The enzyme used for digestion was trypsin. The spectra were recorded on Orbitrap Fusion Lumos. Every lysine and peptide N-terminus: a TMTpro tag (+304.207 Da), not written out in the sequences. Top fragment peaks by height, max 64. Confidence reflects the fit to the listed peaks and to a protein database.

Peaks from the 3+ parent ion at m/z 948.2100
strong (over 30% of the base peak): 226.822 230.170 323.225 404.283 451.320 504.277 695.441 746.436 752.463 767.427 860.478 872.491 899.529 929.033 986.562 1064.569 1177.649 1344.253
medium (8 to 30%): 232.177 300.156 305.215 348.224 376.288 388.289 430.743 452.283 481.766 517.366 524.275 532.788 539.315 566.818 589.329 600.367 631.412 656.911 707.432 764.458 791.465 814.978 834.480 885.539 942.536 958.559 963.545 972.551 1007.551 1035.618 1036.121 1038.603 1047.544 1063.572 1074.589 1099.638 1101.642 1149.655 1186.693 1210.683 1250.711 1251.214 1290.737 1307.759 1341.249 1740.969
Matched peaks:
y1 451.32
y3 695.44
y3²⁺ 348.22
y4 752.46
y5 899.53
y6 986.56
y7 1099.64
y13²⁺ 1038.60
b1 452.28
b2 539.32
b4 767.43
b5²⁺ 600.37
b6²⁺ 656.91
b7²⁺ 707.43
b8²⁺ 764.46
b9²⁺ 814.98
b10²⁺ 872.49
b11²⁺ 929.03
b12²⁺ 972.55
b14²⁺ 1074.59
b12-H2O²⁺ 963.55
precursor-NH3³⁺ 942.54
tag ion 305.22
Top hit: FSIDKLTNTDLSFGPFK
Probability correct: 0.99
Calculated monoisotopic mass: 2841.6098 Da | Bonds covered: 14 of 16 | Neutral mass: 2841.608 Da